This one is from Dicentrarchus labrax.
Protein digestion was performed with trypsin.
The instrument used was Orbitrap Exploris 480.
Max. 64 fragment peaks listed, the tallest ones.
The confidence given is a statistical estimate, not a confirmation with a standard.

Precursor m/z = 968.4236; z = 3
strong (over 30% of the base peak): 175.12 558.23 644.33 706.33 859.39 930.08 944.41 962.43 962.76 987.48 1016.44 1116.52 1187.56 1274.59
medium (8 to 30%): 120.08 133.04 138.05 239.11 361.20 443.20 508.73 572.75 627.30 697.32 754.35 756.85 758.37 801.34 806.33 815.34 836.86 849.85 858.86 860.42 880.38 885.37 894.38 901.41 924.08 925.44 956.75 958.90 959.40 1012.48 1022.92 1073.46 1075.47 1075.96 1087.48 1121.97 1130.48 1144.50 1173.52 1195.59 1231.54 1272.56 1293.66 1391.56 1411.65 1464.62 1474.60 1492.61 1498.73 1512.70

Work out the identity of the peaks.
y1 175.12
y2 361.20
y4 644.33
y5 758.37
y7 987.48
y8 1116.52
y9 1187.56
y10 1274.59
y11 1411.65
y11^2 706.33
y12 1512.70
y12^2 756.85
y14^2 880.38
y16^2 944.41
y18^2 1075.47
y20^2 1173.52
y24^3 930.08
b4 443.20
b5 558.23
b7 754.35
b8 901.41
b9 1016.44
b9^2 508.73
b10 1087.48
b11 1144.50
b11^2 572.75
b12 1231.54
b13 1391.56
b14 1492.61
b15^2 815.34
b16^2 858.86
b17^2 894.38
b18^2 958.90
b19^2 1022.92
b20^2 1073.46
b21^2 1130.48
y4-NH3 627.30
y11-H2O^2 697.32
b14-H2O 1474.60
b15-H2O^2 806.33
b16-H2O^2 849.85
b17-H2O^2 885.37
b21-NH3^2 1121.97
a14 1464.62
precursor-H2O^3 962.43
precursor-NH3^3 962.76
internal TH 239.11
F immonium 120.08
C(cam) immonium 133.04
b18^2 isotope 959.40
y18^2 isotope 1075.96

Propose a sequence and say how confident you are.
DGNRDPVFDAGSC(+57.02)THSAEQTNPWWR, probability 99%